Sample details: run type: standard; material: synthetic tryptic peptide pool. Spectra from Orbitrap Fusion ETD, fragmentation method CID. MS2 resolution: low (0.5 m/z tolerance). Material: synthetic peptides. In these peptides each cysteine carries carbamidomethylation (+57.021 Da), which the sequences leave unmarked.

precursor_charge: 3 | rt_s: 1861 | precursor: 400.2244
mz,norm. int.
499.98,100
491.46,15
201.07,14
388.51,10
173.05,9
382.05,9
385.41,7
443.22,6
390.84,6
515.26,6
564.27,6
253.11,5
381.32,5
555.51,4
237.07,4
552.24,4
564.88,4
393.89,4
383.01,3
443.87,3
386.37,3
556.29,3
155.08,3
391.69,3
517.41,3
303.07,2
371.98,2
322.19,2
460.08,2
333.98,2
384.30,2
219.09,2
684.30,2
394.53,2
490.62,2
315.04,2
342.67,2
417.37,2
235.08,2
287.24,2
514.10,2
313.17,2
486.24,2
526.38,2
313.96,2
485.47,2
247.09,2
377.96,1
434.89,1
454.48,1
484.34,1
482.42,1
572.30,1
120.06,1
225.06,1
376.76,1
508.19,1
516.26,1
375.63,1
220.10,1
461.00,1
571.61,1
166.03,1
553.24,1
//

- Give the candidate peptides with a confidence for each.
  AELNKQIVHF
Chance of being right: 99%

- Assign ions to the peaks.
  499.98: y(8) 2+; 491.46: y(8)-NH3 2+; 201.07: b(2); 173.05: a(2); 443.22: y(7) 2+; 515.26: y(4); 564.27: y(9) 2+; 517.41: b(9) 2+; 303.07: y(2); 322.19: y(5) 2+; 684.30: b(6); 342.67: b(6) 2+; 516.26: y(4) isotope

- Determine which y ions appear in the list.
  y2, y4, y5, y7, y8 and y9.